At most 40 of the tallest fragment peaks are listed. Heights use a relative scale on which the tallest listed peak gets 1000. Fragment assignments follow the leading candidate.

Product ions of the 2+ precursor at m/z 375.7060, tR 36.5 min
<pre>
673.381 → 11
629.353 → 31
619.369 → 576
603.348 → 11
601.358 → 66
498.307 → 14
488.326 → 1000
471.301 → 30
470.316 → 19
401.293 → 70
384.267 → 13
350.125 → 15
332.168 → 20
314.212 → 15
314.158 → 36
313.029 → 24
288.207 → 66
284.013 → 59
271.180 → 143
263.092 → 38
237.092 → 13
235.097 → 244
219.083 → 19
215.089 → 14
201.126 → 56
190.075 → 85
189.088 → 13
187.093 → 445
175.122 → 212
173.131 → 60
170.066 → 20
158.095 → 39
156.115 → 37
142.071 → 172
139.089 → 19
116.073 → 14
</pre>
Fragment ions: y1-NH3 = 158.095, internal SI-CO = 173.131, y1 = 175.122, internal SI = 201.126, internal MS = 219.083, a2 = 235.097, b2 = 263.092, y2-NH3 = 271.180, y2 = 288.207, internal MSI-H2O = 314.158, internal SIL = 314.212, internal MSI = 332.168, b3 = 350.125, y3-NH3 = 384.267, y3 = 401.293, y4-H2O = 470.316, y4-NH3 = 471.301, y4 = 488.326, y5-H2O = 601.358, y5 = 619.369
Proposed sequence: MMSILR
Probability: 0.80
Other candidates: MMSLLR, 0.20
I/L variants: identical fragment masses.

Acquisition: Sample: Homo sapiens. Proteins were digested with trypsin. Note that fragmentation was by HCD.